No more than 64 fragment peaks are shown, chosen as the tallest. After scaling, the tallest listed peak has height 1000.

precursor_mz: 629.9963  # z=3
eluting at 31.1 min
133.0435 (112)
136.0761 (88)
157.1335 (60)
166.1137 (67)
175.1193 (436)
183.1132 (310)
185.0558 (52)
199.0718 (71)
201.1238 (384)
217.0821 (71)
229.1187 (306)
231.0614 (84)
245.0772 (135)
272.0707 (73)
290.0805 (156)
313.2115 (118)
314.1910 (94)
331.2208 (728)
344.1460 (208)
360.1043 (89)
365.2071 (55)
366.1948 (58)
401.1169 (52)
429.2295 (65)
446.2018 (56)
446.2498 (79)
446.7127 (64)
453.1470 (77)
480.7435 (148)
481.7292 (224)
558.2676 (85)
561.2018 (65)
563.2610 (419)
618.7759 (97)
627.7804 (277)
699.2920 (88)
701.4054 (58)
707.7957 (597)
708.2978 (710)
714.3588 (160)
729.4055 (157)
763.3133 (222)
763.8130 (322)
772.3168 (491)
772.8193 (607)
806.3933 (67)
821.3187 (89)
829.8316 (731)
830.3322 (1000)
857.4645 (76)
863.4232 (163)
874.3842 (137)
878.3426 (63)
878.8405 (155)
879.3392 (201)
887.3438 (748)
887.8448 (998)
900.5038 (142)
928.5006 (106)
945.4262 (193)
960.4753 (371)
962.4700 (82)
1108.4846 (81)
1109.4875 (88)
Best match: TARPFGVQAPGSTSQVER
ID confidence: good
Alternative assignments: -
PTMs: none
Molecular formula: C80H130N26O27
Calculated mass: 1886.9599 Da
Share of listed intensity explained: 12%
Bonds covered: 5 of 17
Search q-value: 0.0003
Precursor neutral mass: 1886.967 Da
Labelled peaks: 175.1193 [y1+]; 365.2071 [b7++]; 480.7435 [y9++]; 701.4054 [a7+]; 729.4055 [b7+]; 857.4645 [b8+]; 863.4232 [y8+]; 900.5038 [a9+]; 928.5006 [b9+]; 960.4753 [y9+]

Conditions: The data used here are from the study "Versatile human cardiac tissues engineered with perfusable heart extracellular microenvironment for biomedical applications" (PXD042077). The analysed material came from Sus scrofa domesticus. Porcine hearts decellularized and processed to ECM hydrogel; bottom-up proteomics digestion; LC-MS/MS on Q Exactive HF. Sample conditions: material: decellularized heart extracellular matrix hydrogel. Proteolytic enzyme: trypsin. Instrument: Q Exactive HF, HCD.